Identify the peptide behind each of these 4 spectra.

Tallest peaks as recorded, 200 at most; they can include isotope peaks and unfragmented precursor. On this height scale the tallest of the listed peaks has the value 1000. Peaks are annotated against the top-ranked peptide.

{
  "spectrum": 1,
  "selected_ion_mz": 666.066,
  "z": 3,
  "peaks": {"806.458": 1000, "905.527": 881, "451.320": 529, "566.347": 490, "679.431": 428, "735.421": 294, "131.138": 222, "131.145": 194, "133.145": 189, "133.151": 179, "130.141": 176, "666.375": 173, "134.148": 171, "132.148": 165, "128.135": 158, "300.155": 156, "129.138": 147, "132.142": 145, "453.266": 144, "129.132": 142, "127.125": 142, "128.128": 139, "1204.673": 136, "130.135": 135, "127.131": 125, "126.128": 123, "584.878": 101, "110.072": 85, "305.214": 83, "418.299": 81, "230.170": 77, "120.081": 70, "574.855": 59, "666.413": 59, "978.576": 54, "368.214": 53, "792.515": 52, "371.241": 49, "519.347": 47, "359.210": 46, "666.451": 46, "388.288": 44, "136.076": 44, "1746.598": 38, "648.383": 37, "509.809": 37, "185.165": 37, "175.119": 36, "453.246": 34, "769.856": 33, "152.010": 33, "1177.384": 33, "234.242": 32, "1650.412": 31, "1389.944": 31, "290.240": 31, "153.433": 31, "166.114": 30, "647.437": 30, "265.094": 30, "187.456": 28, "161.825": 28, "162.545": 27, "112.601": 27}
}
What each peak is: 451.320 = y1+ +K(+304.21); 566.347 = y2+ +D; 679.431 = y3+ +L; 792.515 = y4+ +I; 978.576 = y6+ +AD; 418.299 = b1+ +(+304.21)-L; 519.347 = b2+ +T; 735.421 = b4+ +SE; 806.458 = b5+ +A; 905.527 = b6+ +V; 1204.673 = b9+ +IAD; 300.155 = int EAV; 305.214 = intact tag; 126.128 = tag reporter; 127.125 = tag reporter; 127.131 = tag reporter; 128.128 = tag reporter; 128.135 = tag reporter; 129.132 = tag reporter; 129.138 = tag reporter; 130.135 = tag reporter; 130.141 = tag reporter; 131.138 = tag reporter; 131.145 = tag reporter; 132.142 = tag reporter; 132.148 = tag reporter; 133.145 = tag reporter; 133.151 = tag reporter; 134.148 = tag reporter
Candidate sequences:
  (+304.21)-LTSEAVIADILDK(+304.21) [high]
Calculated mass: 1995.1749 Da; Cleavages seen: 10 of 12; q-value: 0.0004; Protein match: Peroxisomal multifunctional enzyme type 2 (HSD17B4, A0A9F2N745); Location: 424-436; Protein's organism: Python bivittatus

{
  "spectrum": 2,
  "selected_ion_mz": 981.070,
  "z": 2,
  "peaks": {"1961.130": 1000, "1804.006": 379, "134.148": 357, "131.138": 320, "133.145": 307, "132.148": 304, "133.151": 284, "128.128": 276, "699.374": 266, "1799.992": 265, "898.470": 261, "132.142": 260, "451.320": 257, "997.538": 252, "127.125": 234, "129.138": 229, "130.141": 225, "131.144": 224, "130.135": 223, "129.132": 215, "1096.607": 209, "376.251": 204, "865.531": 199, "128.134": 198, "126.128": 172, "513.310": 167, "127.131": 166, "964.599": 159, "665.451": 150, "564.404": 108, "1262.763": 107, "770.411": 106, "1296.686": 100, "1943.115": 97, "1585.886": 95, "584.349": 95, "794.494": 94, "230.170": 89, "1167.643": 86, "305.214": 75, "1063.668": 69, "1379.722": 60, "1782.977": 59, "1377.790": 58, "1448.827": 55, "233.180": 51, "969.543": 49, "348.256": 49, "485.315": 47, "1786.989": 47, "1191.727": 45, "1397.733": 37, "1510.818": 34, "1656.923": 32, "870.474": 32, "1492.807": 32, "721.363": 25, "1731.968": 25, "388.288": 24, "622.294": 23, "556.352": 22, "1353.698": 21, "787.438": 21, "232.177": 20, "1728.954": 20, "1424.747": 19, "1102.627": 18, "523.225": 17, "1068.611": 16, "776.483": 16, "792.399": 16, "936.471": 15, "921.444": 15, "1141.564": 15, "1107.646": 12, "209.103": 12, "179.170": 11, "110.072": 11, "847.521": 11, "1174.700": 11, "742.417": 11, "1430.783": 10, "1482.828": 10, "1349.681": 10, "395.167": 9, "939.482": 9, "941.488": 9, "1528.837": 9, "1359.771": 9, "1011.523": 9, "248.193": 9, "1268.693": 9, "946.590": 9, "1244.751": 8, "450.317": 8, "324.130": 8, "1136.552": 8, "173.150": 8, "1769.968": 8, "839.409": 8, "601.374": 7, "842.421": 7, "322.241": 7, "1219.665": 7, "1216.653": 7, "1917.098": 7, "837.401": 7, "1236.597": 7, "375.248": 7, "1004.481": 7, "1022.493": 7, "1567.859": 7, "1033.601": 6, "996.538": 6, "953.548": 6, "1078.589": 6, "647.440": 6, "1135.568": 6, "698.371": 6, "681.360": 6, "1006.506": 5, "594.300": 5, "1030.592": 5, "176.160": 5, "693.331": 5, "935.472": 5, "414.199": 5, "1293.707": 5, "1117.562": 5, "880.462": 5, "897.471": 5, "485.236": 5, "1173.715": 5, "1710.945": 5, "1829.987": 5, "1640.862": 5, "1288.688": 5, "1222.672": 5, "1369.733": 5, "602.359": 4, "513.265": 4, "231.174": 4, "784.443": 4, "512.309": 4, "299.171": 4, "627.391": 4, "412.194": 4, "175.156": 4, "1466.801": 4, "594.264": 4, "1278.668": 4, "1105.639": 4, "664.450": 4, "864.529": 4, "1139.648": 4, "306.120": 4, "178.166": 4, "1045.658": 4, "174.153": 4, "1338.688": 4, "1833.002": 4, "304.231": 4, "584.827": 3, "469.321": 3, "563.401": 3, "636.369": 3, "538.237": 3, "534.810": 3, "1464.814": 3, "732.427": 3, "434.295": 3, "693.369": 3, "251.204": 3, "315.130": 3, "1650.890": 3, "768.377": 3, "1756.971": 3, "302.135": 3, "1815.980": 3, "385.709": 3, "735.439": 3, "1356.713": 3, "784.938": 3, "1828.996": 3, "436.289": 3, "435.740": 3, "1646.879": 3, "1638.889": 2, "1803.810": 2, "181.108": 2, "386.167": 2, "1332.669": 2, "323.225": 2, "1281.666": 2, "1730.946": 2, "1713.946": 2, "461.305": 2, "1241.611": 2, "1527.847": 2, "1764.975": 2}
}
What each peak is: 451.320 = y1+ +K(+304.21); 564.404 = y2+ +L; 665.451 = y3+ +T; 794.494 = y4+ +E; 865.531 = y5+ +A; 964.599 = y6+ +V; 1063.668 = y7+ +V; 1191.727 = y8+ +Q; 1262.763 = y9+ +A; 1377.790 = y10+ +D; 1448.827 = y11+ +A; 1585.886 = y12+ +H; 376.251 = b1+ +(+304.21)-A; 513.310 = b2+ +H; 584.349 = b3+ +A; 699.374 = b4+ +D; 770.411 = b5+ +A; 898.470 = b6+ +Q; 997.538 = b7+ +V; 1096.607 = b8+ +V; 1167.643 = b9+ +A; 1296.686 = b10+ +E; 1397.733 = b11+ +T; 1510.818 = b12+ +L; 434.295 = y1-NH3+; 647.440 = y3-H2O+; 776.483 = y4-H2O+; 847.521 = y5-H2O+; 946.590 = y6-H2O+; 1045.658 = y7-H2O+; 1173.715 = y8-H2O+; 1174.700 = y8-NH3+; 1244.751 = y9-H2O+; 1359.771 = y10-H2O+; 784.443 = y12-H2O++; 681.360 = b4-H2O+; 880.462 = b6-H2O+; 1078.589 = b8-H2O+; 1278.668 = b10-H2O+; 1379.722 = b11-H2O+; 1492.807 = b12-H2O+; 348.256 = a1+; 485.315 = a2+; 556.352 = a3+; 742.417 = a5+; 870.474 = a6+; 969.543 = a7+; 1068.611 = a8+; 1139.648 = a9+; 1268.693 = a10+; 1369.733 = a11+; 1482.828 = a12+; 1961.130 = precursor+; 181.108 = int HA-CO; 209.103 = int HA; 299.171 = int AQV; 302.135 = int AET; 315.130 = int DAQ; 324.130 = int HAD; 386.167 = int ADAQ; 395.167 = int HADA; 414.199 = int DAQV; 110.072 = immonium H; 305.214 = intact tag; 126.128 = tag reporter; 127.125 = tag reporter; 127.131 = tag reporter; 128.128 = tag reporter; 128.134 = tag reporter; 129.132 = tag reporter; 129.138 = tag reporter; 130.135 = tag reporter; 130.141 = tag reporter; 131.138 = tag reporter; 131.144 = tag reporter; 132.142 = tag reporter; 132.148 = tag reporter; 133.145 = tag reporter; 133.151 = tag reporter; 134.148 = tag reporter; 784.938 = y12-H2O++ isotope
Candidate sequences:
  (+304.21)-AHADAQVVAETLK(+304.21) [high]
Calculated mass: 1960.1239 Da; Cleavages seen: 12 of 12; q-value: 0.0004; Protein match: Annexin (ANXA6, A0A9F2NVL4); Location: 314-326; Protein's organism: Python bivittatus

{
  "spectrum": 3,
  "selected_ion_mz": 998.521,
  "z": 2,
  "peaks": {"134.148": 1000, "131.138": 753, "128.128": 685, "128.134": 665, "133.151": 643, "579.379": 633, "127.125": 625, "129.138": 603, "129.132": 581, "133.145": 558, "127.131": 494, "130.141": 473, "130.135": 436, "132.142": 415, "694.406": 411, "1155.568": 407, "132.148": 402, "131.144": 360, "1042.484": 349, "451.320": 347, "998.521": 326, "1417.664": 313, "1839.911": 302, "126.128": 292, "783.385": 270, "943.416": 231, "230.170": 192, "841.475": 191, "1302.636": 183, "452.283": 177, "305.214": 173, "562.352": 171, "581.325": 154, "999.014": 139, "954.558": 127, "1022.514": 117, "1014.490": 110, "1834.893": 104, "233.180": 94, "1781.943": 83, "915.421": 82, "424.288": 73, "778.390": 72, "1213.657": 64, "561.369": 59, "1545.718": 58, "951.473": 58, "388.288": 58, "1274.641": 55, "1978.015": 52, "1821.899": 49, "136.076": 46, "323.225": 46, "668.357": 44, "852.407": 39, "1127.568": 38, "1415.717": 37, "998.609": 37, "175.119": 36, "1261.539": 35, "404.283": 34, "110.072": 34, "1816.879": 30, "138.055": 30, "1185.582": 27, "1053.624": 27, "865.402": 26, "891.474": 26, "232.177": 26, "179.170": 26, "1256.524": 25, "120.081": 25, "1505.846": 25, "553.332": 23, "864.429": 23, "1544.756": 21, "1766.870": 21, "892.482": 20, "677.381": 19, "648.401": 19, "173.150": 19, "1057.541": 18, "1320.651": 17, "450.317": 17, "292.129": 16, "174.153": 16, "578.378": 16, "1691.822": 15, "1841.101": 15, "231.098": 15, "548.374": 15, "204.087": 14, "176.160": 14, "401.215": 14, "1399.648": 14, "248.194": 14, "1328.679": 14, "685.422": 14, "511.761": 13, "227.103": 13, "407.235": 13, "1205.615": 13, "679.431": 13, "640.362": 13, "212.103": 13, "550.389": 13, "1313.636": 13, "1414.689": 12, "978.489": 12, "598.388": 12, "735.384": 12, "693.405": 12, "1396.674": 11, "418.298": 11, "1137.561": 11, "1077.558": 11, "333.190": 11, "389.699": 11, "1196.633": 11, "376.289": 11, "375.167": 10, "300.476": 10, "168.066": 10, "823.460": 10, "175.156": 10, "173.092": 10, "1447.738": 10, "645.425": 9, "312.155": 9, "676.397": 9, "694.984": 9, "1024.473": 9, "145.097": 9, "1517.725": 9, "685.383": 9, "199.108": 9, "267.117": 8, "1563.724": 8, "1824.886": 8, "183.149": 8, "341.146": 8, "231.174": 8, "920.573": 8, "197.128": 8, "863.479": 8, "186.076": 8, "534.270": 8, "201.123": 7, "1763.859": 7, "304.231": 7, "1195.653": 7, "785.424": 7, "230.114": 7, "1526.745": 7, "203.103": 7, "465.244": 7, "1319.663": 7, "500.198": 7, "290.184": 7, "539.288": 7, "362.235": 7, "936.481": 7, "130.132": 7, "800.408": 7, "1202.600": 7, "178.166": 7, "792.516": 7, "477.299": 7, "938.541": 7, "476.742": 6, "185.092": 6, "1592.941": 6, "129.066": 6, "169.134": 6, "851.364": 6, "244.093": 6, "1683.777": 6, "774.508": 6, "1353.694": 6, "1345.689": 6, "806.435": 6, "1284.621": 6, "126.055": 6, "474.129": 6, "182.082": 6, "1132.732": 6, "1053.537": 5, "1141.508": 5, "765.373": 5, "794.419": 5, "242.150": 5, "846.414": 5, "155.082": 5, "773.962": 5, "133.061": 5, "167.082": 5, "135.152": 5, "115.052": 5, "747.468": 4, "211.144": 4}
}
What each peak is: 451.320 = y1+ +K(+304.21); 579.379 = y2+ +Q; 694.406 = y3+ +D; 841.475 = y4+ +F; 954.558 = y5+ +L; 1053.624 = y6+ +V; 1213.657 = y7+ +C(+57.02); 1328.679 = y8+ +D; 1415.717 = y9+ +S; 1544.756 = y10+ +E; 452.283 = b1+ +(+304.21)-F; 581.325 = b2+ +E; 668.357 = b3+ +S; 783.385 = b4+ +D; 943.416 = b5+ +C(+57.02); 1042.484 = b6+ +V; 1155.568 = b7+ +L; 1302.636 = b8+ +F; 1417.664 = b9+ +D; 1545.718 = b10+ +Q; 561.369 = y2-H2O+; 562.352 = y2-NH3+; 676.397 = y3-H2O+; 677.381 = y3-NH3+; 823.460 = y4-H2O+; 1195.653 = y7-H2O+; 1196.633 = y7-NH3+; 1526.745 = y10-H2O+; 765.373 = b4-H2O+; 1024.473 = b6-H2O+; 1137.561 = b7-H2O+; 1284.621 = b8-H2O+; 1399.648 = b9-H2O+; 424.288 = a1+; 553.332 = a2+; 640.362 = a3+; 915.421 = a5+; 1014.490 = a6+; 1127.568 = a7+; 1274.641 = a8+; 1517.725 = a10+; 998.521 = precursor++; 244.093 = int DQ; 120.081 = immonium F; 305.214 = intact tag; 126.128 = tag reporter; 127.125 = tag reporter; 127.131 = tag reporter; 128.128 = tag reporter; 128.134 = tag reporter; 129.132 = tag reporter; 129.138 = tag reporter; 130.132 = tag reporter; 130.135 = tag reporter; 130.141 = tag reporter; 131.138 = tag reporter; 131.144 = tag reporter; 132.142 = tag reporter; 132.148 = tag reporter; 133.145 = tag reporter; 133.151 = tag reporter; 134.148 = tag reporter; 135.152 = tag reporter; 999.014 = precursor++ isotope
Candidate sequences:
  (+304.21)-FESDC(+57.02)VLFDQK(+304.21) [high]
Calculated mass: 1995.0269 Da; Cleavages seen: 10 of 10; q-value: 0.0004; Protein match: Alpha-2-HS-glycoprotein (AHSG, A0A9F2WAQ5); Location: 248-258; Protein's organism: Python bivittatus

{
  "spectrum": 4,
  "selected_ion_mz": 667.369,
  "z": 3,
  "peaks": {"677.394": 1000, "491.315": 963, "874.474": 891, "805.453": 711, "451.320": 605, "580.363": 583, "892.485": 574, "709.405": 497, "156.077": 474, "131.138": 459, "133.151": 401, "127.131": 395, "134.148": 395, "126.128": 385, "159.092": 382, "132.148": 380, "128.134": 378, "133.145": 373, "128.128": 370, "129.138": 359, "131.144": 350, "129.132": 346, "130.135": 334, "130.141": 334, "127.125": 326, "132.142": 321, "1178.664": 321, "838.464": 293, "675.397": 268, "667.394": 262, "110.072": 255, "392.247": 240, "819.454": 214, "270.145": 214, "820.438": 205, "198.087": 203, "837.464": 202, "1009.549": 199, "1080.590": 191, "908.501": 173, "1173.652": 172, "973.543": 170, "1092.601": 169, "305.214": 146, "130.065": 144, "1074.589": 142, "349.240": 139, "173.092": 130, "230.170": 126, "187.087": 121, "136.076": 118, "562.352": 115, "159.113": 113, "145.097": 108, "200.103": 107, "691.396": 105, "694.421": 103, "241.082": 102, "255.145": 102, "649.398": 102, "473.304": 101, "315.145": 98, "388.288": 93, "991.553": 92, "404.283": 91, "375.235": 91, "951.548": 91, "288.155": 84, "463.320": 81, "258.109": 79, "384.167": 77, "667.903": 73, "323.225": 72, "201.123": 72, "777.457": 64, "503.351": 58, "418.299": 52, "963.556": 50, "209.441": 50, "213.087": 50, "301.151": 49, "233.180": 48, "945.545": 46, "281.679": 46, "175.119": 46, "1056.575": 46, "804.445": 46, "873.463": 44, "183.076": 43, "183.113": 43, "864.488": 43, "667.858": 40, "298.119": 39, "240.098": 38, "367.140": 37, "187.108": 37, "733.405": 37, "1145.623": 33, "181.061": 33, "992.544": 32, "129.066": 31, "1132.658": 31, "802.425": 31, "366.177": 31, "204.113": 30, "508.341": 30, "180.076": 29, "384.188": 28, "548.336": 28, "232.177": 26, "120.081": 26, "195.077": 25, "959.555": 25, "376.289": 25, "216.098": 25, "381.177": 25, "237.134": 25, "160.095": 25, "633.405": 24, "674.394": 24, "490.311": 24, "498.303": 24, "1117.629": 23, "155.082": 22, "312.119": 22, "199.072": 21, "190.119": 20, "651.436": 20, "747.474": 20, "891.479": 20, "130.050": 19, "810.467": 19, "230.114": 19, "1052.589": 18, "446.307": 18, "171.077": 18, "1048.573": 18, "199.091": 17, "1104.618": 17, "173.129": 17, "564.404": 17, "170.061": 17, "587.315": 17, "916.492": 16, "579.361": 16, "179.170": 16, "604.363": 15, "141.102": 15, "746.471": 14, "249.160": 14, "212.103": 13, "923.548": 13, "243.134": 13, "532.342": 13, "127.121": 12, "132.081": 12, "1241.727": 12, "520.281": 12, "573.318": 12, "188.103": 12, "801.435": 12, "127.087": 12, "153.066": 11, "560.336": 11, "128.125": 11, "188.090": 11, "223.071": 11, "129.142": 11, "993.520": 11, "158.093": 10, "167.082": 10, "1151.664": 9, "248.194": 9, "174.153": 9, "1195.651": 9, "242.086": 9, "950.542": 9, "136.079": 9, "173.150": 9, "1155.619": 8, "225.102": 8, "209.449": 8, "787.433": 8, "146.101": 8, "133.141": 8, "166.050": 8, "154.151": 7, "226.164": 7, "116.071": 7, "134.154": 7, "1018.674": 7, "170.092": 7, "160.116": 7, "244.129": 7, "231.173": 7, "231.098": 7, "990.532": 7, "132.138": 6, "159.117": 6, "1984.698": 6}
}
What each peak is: 451.320 = y1+ +K(+304.21); 226.164 = y1++; 580.363 = y2+ +E; 709.405 = y3+ +E; 837.464 = y4+ +Q; 908.501 = y5+ +A; 1009.549 = y6+ +T; 1195.651 = y8+ +SV; 392.247 = b1+ +(+304.21)-S; 491.315 = b2+ +V; 677.394 = b3+ +W; 805.453 = b4+ +Q; 892.485 = b5+ +S; 991.553 = b6+ +V; 1092.601 = b7+ +T; 562.352 = y2-H2O+; 281.679 = y2-H2O++; 691.396 = y3-H2O+; 819.454 = y4-H2O+; 820.438 = y4-NH3+; 891.479 = y5-NH3+; 473.304 = b2-H2O+; 874.474 = b5-H2O+; 973.543 = b6-H2O+; 1074.589 = b7-H2O+; 1145.623 = b8-H2O+; 463.320 = a2+; 649.398 = a3+; 777.457 = a4+; 864.488 = a5+; 963.556 = a6+; 145.097 = int TA-CO; 155.082 = int TA-H2O; 159.113 = int SV-CO; 173.092 = int TA; 173.129 = int VT-CO; 183.113 = int VT-H2O; 187.108 = int SV; 188.103 = int QS-CO; 198.087 = int QS-H2O; 200.103 = int AQ; 201.123 = int VT; 216.098 = int QS; 230.114 = int QE-CO; 240.098 = int QE-H2O; 258.109 = int QE; 270.145 = int SVT-H2O; 288.155 = int SVT; 301.151 = int TAQ; 315.145 = int WQ; 159.092 = immonium W; 305.214 = intact tag; 126.128 = tag reporter; 127.121 = tag reporter; 127.125 = tag reporter; 127.131 = tag reporter; 128.125 = tag reporter; 128.128 = tag reporter; 128.134 = tag reporter; 129.132 = tag reporter; 129.138 = tag reporter; 129.142 = tag reporter; 130.135 = tag reporter; 130.141 = tag reporter; 131.138 = tag reporter; 131.144 = tag reporter; 132.138 = tag reporter; 132.142 = tag reporter; 132.148 = tag reporter; 133.141 = tag reporter; 133.145 = tag reporter; 133.151 = tag reporter; 134.148 = tag reporter; 134.154 = tag reporter; 146.101 = int TA-CO isotope; 160.095 = immonium W isotope; 160.116 = int SV-CO isotope; 199.091 = int QS-H2O isotope
Candidate sequences:
  (+304.21)-SVWQSVTAQEEK(+304.21) [high]
Calculated mass: 1999.0872 Da; Cleavages seen: 11 of 11; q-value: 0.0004; Protein match: ATP synthase subunit b (ATP5PB, A0A9F2KV11); Location: 224-235; Protein's organism: Python bivittatus

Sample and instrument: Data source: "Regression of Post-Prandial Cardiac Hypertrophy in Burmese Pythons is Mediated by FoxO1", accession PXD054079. Species of origin: Python bivittatus. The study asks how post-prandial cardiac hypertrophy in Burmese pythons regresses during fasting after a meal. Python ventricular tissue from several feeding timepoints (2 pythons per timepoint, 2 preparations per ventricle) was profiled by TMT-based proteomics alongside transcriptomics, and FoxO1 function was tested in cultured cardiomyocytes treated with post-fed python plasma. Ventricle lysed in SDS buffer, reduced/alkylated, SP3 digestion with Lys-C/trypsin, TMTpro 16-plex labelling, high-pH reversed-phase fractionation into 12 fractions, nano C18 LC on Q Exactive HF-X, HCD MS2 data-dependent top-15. The protease here was trypsin. Instrument used: Q Exactive HF-X. The peak lists were processed by MaxQuant, which moves fragments of known charge to their 1+ m/z.